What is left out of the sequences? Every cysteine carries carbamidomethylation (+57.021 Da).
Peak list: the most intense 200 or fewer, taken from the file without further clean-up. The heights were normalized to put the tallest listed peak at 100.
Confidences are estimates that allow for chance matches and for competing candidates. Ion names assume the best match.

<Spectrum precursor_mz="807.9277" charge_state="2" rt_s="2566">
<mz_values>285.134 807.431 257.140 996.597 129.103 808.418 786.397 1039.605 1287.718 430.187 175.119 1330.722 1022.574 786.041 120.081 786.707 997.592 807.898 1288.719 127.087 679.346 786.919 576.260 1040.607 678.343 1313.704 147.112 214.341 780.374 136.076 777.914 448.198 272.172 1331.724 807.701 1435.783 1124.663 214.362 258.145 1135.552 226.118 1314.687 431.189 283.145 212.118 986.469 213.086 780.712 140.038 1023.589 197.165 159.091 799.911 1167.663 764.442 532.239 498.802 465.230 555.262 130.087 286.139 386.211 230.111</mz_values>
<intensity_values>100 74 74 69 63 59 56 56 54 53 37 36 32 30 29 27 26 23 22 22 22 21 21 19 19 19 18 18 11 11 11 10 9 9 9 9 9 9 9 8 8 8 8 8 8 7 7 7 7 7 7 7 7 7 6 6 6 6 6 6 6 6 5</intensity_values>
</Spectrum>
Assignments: {"175.119": "y1+ +R", "1039.605": "y9+", "1167.663": "y10+ +Q", "1330.722": "y11+ +Y", "285.134": "b2+ +HF", "448.198": "b3+ +Y", "576.260": "b4+ +Q", "1022.574": "y9-NH3+", "1313.704": "y11-NH3+", "430.187": "b3-H2O+", "257.140": "a2+", "226.118": "internal QP", "120.081": "imm(F)", "136.076": "imm(Y)", "258.145": "a2+ 13C", "286.139": "b2+ 13C", "431.189": "b3-H2O+ 13C", "1040.607": "y9+ 13C", "1331.724": "y11+ 13C"}
Peptide: HFYQPQK[Carbamyl]NGLIAR (confidence 35%)
Observed mass: 1613.841 Da

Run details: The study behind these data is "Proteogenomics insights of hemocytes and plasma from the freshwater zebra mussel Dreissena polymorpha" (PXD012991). The sample was taken from Dreissena polymorpha. Digestion enzyme: trypsin. Instrument for these spectra: Q Exactive.